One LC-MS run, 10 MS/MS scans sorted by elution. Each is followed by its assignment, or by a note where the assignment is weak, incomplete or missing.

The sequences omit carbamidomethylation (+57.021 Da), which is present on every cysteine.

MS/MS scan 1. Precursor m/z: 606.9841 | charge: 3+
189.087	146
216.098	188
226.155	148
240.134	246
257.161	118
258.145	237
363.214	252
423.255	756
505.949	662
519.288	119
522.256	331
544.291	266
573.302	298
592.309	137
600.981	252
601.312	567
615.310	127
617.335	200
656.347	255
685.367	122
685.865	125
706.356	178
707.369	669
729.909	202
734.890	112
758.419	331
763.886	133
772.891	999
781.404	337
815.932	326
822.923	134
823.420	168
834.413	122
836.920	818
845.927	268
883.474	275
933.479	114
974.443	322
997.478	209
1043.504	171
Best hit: TSDGPKSTAEVRLAMQK - 99%
Calculated monoisotopic mass: 1817.9305 Da
Assigned peaks:
- 189.09: b2+
- 226.16: internal-PK
- 257.16: y2-H2O+
- 258.15: y2-NH3+
- 423.26: y7++
- 505.95: y14+++
- 544.29: y15+++
- 573.30: y5-NH3+
- 600.98: prec-H2O+++
- 601.31: prec-NH3+++
- 615.31: b12++
- 617.34: y11++
- 707.37: b14++
- 729.91: y13++
- 758.42: y14++
- 763.89: b15-H2O++
- 772.89: b15++
- 815.93: y15++
- 836.92: b16++
- 974.44: b10+
Likely also present: GLCGGIHSGLSR (2+, m/z 607.31): y5+ 519.29, y6+ 656.35, y9+ 883.47, y10+ 1043.50

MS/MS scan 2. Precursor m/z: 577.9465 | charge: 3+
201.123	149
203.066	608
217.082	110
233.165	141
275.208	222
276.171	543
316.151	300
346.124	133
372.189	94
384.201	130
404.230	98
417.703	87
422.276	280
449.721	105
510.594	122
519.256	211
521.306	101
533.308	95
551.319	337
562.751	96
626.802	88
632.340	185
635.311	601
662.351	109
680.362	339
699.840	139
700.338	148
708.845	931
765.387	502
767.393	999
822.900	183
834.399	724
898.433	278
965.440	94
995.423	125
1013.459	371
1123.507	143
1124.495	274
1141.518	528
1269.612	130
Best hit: SDIFKQDMSEEFKK - 99%
Calculated monoisotopic mass: 1730.8185 Da
Assigned peaks:
- 203.07: b2+
- 217.08: internal-SE
- 275.21: y2+
- 276.17: internal-FK
- 316.15: b3+
- 346.12: internal-SEE
- 372.19: internal-KQD
- 384.20: y6++
- 404.23: internal-FKQ
- 417.70: b7++
- 422.28: y3+
- 449.72: y7++
- 510.59: y12+++
- 519.26: internal-FKQD
- 533.31: y4-H2O+
- 551.32: y4+
- 562.75: y9-NH3++
- 626.80: y10-NH3++
- 635.31: y10++
- 662.35: y5-H2O+
- 680.36: y5+
- 699.84: y11-H2O++
- 700.34: y11-NH3++
- 708.85: y11++
- 765.39: y12++
- 767.39: y6+
- 822.90: y13++
- 834.40: b7+
- 898.43: y7+
- 965.44: b8+
- 1013.46: y8+
- 1123.51: y9-H2O+
- 1124.50: y9-NH3+
- 1141.52: y9+
- 1269.61: y10+

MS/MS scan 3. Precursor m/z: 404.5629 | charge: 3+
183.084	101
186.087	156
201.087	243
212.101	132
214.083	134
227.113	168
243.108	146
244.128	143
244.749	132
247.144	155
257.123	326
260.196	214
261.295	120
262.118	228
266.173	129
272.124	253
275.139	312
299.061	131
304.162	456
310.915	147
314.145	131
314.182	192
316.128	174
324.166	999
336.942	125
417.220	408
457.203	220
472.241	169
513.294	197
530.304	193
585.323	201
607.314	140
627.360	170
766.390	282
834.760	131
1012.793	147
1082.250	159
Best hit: DKIDLPLNQR - 99%
Calculated monoisotopic mass: 1210.6670 Da
Assigned peaks:
- 244.13: b2+
- 314.18: y5++
- 417.22: y3+
- 472.24: b4+
- 530.30: y4+
- 585.32: b5+
- 627.36: y5+

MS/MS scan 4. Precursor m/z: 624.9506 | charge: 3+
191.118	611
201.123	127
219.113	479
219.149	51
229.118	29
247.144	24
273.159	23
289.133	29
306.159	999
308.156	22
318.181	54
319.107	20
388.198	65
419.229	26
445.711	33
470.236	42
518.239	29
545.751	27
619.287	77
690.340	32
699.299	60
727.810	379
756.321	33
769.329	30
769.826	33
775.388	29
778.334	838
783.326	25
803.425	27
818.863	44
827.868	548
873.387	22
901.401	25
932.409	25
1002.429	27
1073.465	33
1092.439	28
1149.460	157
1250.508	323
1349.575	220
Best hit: AFVTGCFAEDRTPDMR - 99%
Calculated monoisotopic mass: 1871.8295 Da
Assigned peaks:
- 191.12: a2+
- 201.12: internal-VT
- 219.11: b2+
- 219.15: internal-FV-CO
- 247.14: internal-FV
- 289.13: y2-NH3+
- 306.16: y2+
- 318.18: b3+
- 319.11: internal-TGC
- 388.20: y6++
- 419.23: b4+
- 445.71: y7++
- 470.24: internal-DRTP
- 518.24: y4+
- 545.75: y9++
- 619.29: y5+
- 699.30: y11++
- 727.81: y12++
- 769.33: y13-H2O++
- 769.83: y13-NH3++
- 775.39: y6+
- 778.33: y13++
- 818.86: y14-H2O++
- 827.87: y14++
- 873.39: y7-NH3+
- 901.40: y15++
- 1002.43: y8-NH3+
- 1073.47: y9-NH3+

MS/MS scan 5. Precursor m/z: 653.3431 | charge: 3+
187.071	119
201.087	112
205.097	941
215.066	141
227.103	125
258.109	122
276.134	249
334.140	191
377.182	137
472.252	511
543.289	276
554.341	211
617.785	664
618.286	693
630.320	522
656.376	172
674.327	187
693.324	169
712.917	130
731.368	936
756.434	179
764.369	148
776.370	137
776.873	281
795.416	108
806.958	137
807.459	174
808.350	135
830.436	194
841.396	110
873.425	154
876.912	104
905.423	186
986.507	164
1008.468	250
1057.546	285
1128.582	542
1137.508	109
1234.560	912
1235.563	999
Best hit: YGLPYHAALAAVTSAPAER - 90%
Calculated monoisotopic mass: 1957.0058 Da
Assigned peaks:
- 472.25: y4+
- 543.29: y5+
- 630.32: y6+
- 731.37: y7+
- 830.44: y8+
- 873.43: b8+
- 986.51: b9+
- 1057.55: b10+
- 1128.58: b11+
Likely also present: FGAEGFLPESLDKECEK (3+, m/z 652.64): b2+ 205.10, b3+ 276.13, y5+ 693.32, y6+ 808.35, y8+ 1008.47, y9+ 1137.51, y10+ 1234.56

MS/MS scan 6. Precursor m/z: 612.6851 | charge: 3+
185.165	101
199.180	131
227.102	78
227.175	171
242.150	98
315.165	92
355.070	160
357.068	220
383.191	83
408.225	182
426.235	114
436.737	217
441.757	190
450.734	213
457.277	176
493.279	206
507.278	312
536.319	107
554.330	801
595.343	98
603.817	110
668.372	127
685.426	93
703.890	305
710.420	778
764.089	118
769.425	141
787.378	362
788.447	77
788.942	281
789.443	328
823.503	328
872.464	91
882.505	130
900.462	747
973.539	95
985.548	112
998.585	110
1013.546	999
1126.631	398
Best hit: MSDRSPILLLVGPPGVGK - 90%
Calculated monoisotopic mass: 1835.0339 Da
Assigned peaks:
- 199.18: internal-IL-CO
- 227.18: internal-IL
- 408.23: internal-PPGVG
- 450.73: b8++
- 457.28: y5+
- 507.28: b9++
- 554.33: y6+
- 710.42: y8+
- 787.38: b7+
- 823.50: y9+
- 872.46: a8+
- 900.46: b8+
- 985.55: a9+
- 1013.55: b9+
- 1126.63: b10+

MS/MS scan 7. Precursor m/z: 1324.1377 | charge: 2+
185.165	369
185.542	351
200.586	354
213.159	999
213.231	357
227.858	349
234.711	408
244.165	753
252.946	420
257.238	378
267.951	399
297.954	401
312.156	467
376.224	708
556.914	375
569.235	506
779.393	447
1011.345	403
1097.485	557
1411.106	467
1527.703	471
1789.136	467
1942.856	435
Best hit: IVYLSESGTGLEEFDVEGTTFEPK - 90%
Calculated monoisotopic mass: 2646.2589 Da
Assigned peaks:
- 185.17: a2+
- 213.16: b2+
- 244.17: y2+
- 376.22: b3+
- 779.39: y7+
- 1527.70: y13+
- 1942.86: y18+

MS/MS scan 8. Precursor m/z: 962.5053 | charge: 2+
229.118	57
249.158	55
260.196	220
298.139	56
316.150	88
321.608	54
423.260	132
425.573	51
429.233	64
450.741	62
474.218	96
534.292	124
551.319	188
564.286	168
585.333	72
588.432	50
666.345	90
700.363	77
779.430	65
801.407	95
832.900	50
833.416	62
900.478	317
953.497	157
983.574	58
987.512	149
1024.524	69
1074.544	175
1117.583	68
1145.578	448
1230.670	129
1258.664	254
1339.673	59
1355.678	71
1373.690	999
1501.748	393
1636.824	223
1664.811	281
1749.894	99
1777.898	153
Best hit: (+42.01)-SSVIRDTVSSALDQYIK - 99%
Calculated monoisotopic mass: 1922.9949 Da
Assigned peaks:
- 229.12: internal-LD
- 260.20: y2+
- 298.14: b3-H2O+
- 316.15: b3+
- 423.26: y3+
- 429.23: b4+
- 450.74: b8++
- 534.29: y4-NH3+
- 551.32: y4+
- 564.29: b11-H2O++
- 585.33: b5+
- 666.35: y5+
- 700.36: b6+
- 779.43: y6+
- 801.41: b7+
- 900.48: b8+
- 953.50: prec-H2O++
- 987.51: b9+
- 1024.52: y9+
- 1074.54: b10+
- 1117.58: a11+
- 1145.58: b11+
- 1230.67: a12+
- 1258.66: b12+
- 1339.67: y12+
- 1355.68: b13-H2O+
- 1373.69: b13+
- 1501.75: b14+
- 1636.82: a15+
- 1664.81: b15+
- 1749.89: a16+
- 1777.90: b16+

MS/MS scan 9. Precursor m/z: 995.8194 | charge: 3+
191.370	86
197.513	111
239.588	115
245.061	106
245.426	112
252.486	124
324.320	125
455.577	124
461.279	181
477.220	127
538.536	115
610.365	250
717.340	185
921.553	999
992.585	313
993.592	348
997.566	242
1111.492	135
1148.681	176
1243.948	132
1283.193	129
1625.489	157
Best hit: IETPFELSSEDEDMDVGVAPTLPIQPR - 60%; else something unlisted - 40%
Assigned peaks:
- 461.28: y8++
- 610.37: y5+
- 717.34: b6+
- 921.55: y8+
- 992.59: y9+
- 993.59: y9+ iso1
- 1148.68: y11+

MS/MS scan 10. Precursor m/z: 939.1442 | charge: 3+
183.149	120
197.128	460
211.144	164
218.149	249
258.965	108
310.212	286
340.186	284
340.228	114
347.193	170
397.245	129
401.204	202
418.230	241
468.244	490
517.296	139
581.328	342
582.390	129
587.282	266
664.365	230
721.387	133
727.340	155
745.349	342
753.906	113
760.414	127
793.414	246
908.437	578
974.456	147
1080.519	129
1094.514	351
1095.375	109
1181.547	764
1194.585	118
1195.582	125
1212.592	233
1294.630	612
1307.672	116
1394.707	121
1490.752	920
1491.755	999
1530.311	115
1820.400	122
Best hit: ATLDWGTPLEQLPVLSWDEFVAEAK - 99%
Calculated monoisotopic mass: 2814.4116 Da
Assigned peaks:
- 183.15: internal-PL-CO
- 197.13: internal-PV
- 211.14: internal-PL
- 218.15: y2+
- 310.21: internal-LPV
- 340.19: internal-PLE
- 347.19: y3+
- 397.25: internal-PVLS
- 401.20: b4+
- 418.23: y4+
- 468.24: internal-PLEQ
- 517.30: y5+
- 581.33: internal-PLEQL
- 587.28: b5+
- 664.37: y6+
- 727.34: b7-H2O+
- 745.35: b7+
- 793.41: y7+
- 908.44: y8+
- 1094.51: y9+
- 1181.55: y10+
- 1194.59: b11-H2O+
- 1195.58: b11-H2O+ iso1
- 1212.59: b11+
- 1294.63: y11+
- 1307.67: b12-H2O+
- 1490.75: y13+
- 1491.76: y13+ iso1

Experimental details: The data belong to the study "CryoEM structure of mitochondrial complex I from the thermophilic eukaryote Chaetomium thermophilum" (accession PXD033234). The sample material stems from Thermochaetoides thermophila. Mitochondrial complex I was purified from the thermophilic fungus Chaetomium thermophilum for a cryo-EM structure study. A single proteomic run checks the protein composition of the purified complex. Sample details: material: purified mitochondrial complex I. Digestion enzyme: trypsin. Peptides were fragmented with HCD and the spectra were recorded on Orbitrap Fusion Lumos.